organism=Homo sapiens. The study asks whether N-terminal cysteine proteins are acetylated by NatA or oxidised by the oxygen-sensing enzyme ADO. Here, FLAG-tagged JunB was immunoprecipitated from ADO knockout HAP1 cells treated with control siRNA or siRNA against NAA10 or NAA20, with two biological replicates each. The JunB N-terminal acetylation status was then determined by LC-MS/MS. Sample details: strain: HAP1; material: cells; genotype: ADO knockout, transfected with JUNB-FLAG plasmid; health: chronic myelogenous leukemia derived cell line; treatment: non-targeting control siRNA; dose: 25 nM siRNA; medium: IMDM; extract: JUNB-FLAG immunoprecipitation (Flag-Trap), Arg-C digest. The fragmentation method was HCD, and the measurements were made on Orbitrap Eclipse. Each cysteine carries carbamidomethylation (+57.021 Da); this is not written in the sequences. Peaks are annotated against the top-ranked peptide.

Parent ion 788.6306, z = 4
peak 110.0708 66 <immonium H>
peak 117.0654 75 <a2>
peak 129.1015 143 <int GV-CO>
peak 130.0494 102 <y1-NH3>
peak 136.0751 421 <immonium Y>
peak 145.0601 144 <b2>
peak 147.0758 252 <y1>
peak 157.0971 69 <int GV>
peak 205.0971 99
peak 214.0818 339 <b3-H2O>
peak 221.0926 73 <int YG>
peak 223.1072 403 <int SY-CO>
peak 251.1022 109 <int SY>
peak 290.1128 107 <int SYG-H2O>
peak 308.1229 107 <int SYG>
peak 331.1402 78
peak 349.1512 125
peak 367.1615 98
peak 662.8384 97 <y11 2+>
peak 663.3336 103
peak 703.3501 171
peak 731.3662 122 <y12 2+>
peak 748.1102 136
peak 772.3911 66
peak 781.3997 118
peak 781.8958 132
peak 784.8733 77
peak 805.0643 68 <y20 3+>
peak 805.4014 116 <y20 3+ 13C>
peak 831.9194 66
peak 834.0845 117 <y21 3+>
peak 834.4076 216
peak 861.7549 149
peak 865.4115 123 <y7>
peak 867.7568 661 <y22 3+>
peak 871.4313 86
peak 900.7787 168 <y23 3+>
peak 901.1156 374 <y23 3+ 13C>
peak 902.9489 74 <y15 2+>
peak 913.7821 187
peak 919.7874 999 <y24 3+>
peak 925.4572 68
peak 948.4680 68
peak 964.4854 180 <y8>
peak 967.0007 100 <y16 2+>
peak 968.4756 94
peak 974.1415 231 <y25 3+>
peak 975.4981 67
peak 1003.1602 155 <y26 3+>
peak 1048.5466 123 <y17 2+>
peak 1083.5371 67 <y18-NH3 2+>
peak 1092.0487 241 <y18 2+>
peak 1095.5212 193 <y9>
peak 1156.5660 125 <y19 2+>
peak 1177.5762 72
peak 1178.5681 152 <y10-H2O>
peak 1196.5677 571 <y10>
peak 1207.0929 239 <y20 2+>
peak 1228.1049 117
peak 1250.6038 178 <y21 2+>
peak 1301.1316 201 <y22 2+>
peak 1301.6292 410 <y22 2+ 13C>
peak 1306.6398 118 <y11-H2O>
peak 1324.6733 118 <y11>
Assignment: GSSYGVTSTESYKETLHKTMVTRFNEAQ, 99%
Modifications: none
Formula: C135H211N37O48S
Calculated monoisotopic mass: 3150.4928 Da
Backbone bonds with an ion: 19 of 27
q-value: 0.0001
Protein's organism: Homo sapiens
Observed mass: 3150.493 Da
Residues whose order the peaks leave open: G1-S2, E14-L16, T22-A27